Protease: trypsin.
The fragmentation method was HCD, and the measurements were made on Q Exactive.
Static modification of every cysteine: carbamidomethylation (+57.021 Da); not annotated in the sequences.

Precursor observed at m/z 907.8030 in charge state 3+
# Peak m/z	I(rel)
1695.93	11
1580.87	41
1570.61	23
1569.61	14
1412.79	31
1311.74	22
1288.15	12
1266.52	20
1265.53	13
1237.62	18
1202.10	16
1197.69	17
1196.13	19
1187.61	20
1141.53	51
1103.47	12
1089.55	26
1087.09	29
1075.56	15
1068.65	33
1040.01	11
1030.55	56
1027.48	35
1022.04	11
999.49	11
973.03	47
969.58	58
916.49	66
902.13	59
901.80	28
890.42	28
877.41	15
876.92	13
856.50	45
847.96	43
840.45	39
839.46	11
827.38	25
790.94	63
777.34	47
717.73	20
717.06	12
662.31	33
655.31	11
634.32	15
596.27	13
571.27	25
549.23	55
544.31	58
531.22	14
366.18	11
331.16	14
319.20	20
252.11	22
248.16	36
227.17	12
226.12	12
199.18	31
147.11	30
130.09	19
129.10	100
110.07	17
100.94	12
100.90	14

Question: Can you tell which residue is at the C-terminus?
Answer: Lysine, K.

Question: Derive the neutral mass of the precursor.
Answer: 2720.387 Da, which is the difference m/z − 1.00728 multiplied by 3.

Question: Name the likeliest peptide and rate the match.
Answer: SDKW(diox)IDIHNPATNEVIGRVPQATK
Confidence: very likely

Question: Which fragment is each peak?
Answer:
mz,ion
147.11,y1
248.16,y2
319.20,y3
544.31,y5
856.50,y8
969.58,y9
1068.65,y10
1197.69,y11
1311.74,y12
1412.79,y13
1580.87,y15
790.94,y15^2
847.96,y16^2
916.49,y17^2
973.03,y18^2
1030.55,y19^2
1087.09,y20^2
1196.13,y21^2
840.45,y22^3
331.16,b3
549.23,b4
662.31,b5
777.34,b6
890.42,b7
1027.48,b8
1141.53,b9
571.27,b9^2
655.31,b11^2
827.38,b14^2
876.92,b15^2
1040.01,b18^2
1089.55,b19^2
1202.10,b21^2
1237.62,b22^2
1288.15,b23^2
129.10,y1-18
130.09,y1-17
1022.04,y19-17^2
1187.61,y21-17^2
531.22,b4-18
634.32,a5
901.80,prec-18^3
902.13,prec-17^3
226.12,PQ internal
252.11,HN internal
366.18,DIH internal
110.07,Imm-H
877.41,b15^2 M+1